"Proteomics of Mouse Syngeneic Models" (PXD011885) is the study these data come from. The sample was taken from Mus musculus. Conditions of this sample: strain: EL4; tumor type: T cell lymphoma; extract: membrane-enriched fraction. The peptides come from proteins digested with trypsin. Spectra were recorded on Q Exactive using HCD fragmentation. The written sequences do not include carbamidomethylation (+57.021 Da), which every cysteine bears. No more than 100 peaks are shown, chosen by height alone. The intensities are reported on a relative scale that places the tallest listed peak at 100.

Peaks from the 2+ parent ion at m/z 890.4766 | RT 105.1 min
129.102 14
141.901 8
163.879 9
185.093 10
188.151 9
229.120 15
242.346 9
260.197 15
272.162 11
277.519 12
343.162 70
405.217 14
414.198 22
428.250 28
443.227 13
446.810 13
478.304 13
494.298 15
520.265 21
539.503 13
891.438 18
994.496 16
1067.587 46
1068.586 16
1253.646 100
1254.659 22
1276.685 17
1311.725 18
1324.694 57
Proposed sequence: IDNIAWTSQSSVAFIK 90%
Elemental formula: C81H126N20O25
Mass error: +10.3 ppm
Intensity explained: 63%
Bonds covered: 7 of 15
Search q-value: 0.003
Precursor neutral mass: 1778.939 Da
Order not shown by the fragments: I1-D2, T7-V12, A13-F14, I15-K16
Peak assignments: 260.20 is y2 | 478.30 is y4 | 1067.59 is y10 | 1253.65 is y11 | 1324.69 is y12 | 229.12 is b2 | 343.16 is b3 | 129.10 is y1-H2O | 405.22 is int(SVAF) | 414.20 is int(DNIA) | 1068.59 is y10 M+1 | 1254.66 is y11 M+1